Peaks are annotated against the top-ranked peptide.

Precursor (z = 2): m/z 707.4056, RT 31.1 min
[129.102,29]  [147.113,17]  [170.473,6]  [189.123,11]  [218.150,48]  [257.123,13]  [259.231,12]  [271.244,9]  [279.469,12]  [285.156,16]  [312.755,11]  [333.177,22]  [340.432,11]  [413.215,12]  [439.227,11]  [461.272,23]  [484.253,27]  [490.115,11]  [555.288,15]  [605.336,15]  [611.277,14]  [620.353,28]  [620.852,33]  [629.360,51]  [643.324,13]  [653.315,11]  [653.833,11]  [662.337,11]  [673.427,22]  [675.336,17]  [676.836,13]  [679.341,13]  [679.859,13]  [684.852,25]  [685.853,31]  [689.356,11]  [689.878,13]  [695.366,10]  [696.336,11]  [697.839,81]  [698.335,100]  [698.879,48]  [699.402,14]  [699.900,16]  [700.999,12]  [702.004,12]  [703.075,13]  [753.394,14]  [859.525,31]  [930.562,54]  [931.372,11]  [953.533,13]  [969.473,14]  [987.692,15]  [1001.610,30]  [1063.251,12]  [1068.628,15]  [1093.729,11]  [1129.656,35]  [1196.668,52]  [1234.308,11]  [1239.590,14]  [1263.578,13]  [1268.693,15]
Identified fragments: 147.113 y1 +K, 218.150 y2 +A, 333.177 y3 +D, 461.272 y4 +K, 673.427 y6 +LV, 859.525 y8 +SV, 930.562 y9 +A, 1129.656 y11 +QA, 629.360 y12++ +Q, 285.156 b3 +GVQ, 413.215 b4 +Q, 484.253 b5 +A, 555.288 b6 +A, 953.533 b10, 1196.668 b12 +KD, 620.353 y12-H2O++, 620.852 y12-NH3++, 129.102 a2, 257.123 internal-QQ
Best candidate: GVQQAASVLVKDAK, probability 99%
Modified residues: none | Elemental formula: C61H108N18O20 | Calculated monoisotopic mass: 1412.7987 Da | Error: -1.5 ppm | Matched intensity: 40% | Bonds covered: 10 of 13

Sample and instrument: Sample details: run type: standard. Acquired with HCD fragmentation. No biological sample was used; the peptides were synthesised.